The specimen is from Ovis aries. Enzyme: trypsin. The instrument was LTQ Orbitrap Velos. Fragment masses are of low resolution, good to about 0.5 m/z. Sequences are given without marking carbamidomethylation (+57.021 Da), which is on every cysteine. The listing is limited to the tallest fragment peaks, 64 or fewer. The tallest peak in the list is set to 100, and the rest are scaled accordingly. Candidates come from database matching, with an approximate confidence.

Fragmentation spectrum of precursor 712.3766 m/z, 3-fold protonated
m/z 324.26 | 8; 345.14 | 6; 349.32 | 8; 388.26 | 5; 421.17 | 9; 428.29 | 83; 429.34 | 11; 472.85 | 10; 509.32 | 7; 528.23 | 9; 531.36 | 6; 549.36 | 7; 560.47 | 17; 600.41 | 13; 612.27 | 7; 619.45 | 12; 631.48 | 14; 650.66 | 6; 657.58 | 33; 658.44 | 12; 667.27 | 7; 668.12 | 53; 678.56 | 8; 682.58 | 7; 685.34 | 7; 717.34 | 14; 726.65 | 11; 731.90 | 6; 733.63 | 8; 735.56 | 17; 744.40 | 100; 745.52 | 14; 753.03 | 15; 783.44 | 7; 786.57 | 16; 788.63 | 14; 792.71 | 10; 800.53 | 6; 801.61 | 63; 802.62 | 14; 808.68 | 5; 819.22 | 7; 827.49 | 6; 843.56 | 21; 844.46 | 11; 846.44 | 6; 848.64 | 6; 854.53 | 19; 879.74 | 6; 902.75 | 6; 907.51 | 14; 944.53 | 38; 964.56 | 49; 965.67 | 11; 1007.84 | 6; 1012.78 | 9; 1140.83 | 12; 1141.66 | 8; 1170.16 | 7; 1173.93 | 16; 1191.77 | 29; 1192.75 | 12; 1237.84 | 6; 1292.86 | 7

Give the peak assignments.
y4	428.29
y6 +GD	600.41
y7 +G	657.58
y8 +E	786.57
y9 +G	843.56
y10 +T	944.53
y10 2+	472.85
y12 +PV	1140.83
y13 +P	1237.84
y13 2+	619.45
y14 2+ +P	668.12
y16 2+ +LG	753.03
y17 2+ +A	788.63
y19 2+ +LD	902.75
b5	560.47
b6 +A	631.48
b8 +LG	801.61
b12	1191.77
b13 +T	1292.86
b18 2+	854.53
y4 13C	429.34
y7 13C	658.44
b8 13C	802.62
y9 13C	844.46
y12 13C	1141.66
b12 13C	1192.75

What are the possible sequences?
1. ALFLDALGPPPVTGEGGDPGVR: 99%